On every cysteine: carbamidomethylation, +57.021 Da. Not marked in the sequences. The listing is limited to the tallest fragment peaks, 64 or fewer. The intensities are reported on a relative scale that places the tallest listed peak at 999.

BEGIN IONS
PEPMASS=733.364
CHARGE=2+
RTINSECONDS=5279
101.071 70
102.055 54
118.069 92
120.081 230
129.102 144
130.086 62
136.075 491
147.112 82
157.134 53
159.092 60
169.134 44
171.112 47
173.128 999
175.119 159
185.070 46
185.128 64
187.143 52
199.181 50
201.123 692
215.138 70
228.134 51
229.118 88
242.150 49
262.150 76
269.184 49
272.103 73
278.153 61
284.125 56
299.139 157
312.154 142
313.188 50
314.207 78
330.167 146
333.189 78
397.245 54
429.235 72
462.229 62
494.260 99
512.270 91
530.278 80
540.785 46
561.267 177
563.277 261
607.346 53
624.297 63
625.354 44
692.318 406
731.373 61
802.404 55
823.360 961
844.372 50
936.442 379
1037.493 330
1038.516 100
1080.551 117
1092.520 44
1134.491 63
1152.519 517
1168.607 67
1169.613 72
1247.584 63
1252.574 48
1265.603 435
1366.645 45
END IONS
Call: SILDTLMETEASR (99%)
Mods: none
Explained intensity: 66%
Bond coverage: 11 of 12
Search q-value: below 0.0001
Observed mass: 1464.713 Da
Peak labels:
102.055,immonium E
173.128,a2+
175.119,y1+
187.143,TL-CO internal
201.123,b2+
215.138,TL internal
229.118,LD internal
262.150,y2+
312.154,LDT-H2O internal
314.207,b3+
330.167,LDT internal
333.189,y3+
429.235,b4+
462.229,y4+
512.270,b5-H2O+
530.278,b5+
563.277,y5+
624.297,y11-H2O++
625.354,b6-H2O+
692.318,y6+
823.360,y7+
936.442,y8+
1037.493,y9+
1152.519,y10+
1247.584,y11-H2O+
1265.603,y11+

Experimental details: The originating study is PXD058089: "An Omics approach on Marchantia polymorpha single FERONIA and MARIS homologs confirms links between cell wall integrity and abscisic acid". The sample under study is from Marchantia polymorpha. Conditions of this sample: run type: fraction series; material: thallus with rhizoids; pooled conditions: Tak-1, Tak-2, Mpfer-1, Mpmri-1; extract: strong cation exchange fractionation; fraction: SCX fraction 8. The proteins had been digested by trypsin. Fragmentation: HCD; instrument: Q Exactive Plus.